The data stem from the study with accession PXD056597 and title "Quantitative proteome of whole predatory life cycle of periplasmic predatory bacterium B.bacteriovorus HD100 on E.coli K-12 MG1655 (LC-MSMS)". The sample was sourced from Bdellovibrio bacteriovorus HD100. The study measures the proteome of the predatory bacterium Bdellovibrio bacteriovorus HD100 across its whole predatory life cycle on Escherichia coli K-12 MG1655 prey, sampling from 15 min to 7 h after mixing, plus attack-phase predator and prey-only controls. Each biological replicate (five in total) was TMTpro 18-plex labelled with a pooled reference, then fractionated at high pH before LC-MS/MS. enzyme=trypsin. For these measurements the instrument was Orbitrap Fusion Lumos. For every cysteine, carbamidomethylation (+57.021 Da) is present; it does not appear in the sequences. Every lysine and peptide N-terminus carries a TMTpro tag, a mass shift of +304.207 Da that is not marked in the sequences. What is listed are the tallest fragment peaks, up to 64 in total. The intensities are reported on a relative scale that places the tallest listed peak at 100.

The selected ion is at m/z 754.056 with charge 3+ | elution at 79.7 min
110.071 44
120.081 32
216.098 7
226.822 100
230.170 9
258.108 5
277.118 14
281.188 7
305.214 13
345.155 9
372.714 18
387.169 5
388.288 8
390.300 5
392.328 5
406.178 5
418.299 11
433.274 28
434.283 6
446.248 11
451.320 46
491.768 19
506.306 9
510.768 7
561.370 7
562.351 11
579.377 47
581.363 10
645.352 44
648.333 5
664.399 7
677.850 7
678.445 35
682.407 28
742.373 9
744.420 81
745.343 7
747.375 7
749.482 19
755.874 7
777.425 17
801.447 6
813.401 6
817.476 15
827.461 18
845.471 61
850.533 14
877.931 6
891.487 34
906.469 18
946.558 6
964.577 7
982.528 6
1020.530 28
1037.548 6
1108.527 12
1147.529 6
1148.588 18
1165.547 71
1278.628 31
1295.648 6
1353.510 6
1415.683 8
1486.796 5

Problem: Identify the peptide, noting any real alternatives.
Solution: LYTYHLGSDEAAEALFR
Probability correct: 99%

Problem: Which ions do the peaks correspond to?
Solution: 1165.547 y11+, 845.471 b4+, 110.071 H immonium, 120.081 F immonium, 1278.628 y12+, 682.407 b3+, 491.768 b5++, 827.461 b4-H2O+, 906.469 y8+, 777.425 y7+, 817.476 a4+, 305.214 intact tag, 1108.527 y10+, 418.299 b1+, 581.363 b2+, 742.373 b10++, 506.306 y4+, 1415.683 y13+, 664.399 b3-H2O+, 677.850 b9++, 1147.529 y11-H2O+, 982.528 b5+, 877.931 b13++, 813.401 b12++, 390.300 a1+
Likely co-fragmented peptide: GAPDVFEQFNTAVQK (3+), giving 433.274 b2+, 451.320 y1+, 579.377 y2+, 645.352 b4+, 678.445 y3+, 744.420 b5+, 749.482 y4+, 850.533 y5+, 891.487 b6+, 964.577 y6+, 1020.530 b7+, 1148.588 b8+, 1295.648 b9+